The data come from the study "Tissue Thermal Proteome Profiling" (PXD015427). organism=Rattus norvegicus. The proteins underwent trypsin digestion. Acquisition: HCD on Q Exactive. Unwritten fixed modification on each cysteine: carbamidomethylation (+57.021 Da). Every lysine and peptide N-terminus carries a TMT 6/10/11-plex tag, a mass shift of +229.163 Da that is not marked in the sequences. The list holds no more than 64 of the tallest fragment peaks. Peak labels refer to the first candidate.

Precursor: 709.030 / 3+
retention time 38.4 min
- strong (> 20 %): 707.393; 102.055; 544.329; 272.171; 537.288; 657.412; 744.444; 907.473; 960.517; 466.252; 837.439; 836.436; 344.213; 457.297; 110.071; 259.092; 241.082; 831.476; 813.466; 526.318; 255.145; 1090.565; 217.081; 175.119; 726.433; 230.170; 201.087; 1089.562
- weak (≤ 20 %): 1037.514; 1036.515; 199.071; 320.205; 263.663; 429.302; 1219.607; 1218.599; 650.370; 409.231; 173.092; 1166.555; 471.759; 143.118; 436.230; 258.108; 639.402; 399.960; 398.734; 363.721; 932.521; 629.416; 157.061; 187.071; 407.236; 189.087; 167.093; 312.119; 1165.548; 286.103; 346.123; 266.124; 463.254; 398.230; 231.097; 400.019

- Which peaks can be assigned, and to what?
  [(102.055, "imm(E)"), (110.071, "imm(H)"), (173.092, "internal EA-28"), (175.119, "y1"), (187.071, "internal EG"), (189.087, "internal SE-28"), (199.071, "internal SE-18"), (201.087, "internal EA"), (217.081, "internal SE"), (230.170, "cleaved tag"), (231.097, "internal EE-28"), (241.082, "internal EE-18"), (255.145, "y2-17"), (258.108, "internal AEG"), (259.092, "internal EE"), (266.124, "internal AGH"), (272.171, "y2"), (344.213, "b1"), (346.123, "internal SEE"), (409.231, "y3"), (429.302, "a2"), (457.297, "b2"), (466.252, "y4"), (526.318, "b3-18"), (537.288, "y5"), (544.329, "b3"), (629.416, "a4"), (639.402, "b4-18"), (650.370, "y6"), (657.412, "b4"), (707.393, "y7"), (726.433, "b5-18"), (744.444, "b5"), (813.466, "b6-18"), (831.476, "b6"), (836.436, "y8"), (837.439, "y8 isotope"), (907.473, "y9"), (932.521, "a7"), (960.517, "b7"), (1036.515, "y10"), (1037.514, "y10 isotope"), (1089.562, "b8"), (1090.565, "b8 isotope"), (1165.548, "y11"), (1218.599, "b9"), (1219.607, "b9 isotope")]

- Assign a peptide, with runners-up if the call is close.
  NISLSSEEEAEGLAGHPR
ID confidence: secure, 99%

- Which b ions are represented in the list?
  b1, b2, b3, b4, b5, b6, b7, b8 and b9.

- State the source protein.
  Rab-like protein 6 (Rabl6, A6JT87), residues 470 to 487.

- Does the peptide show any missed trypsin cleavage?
  Missed cleavages: none.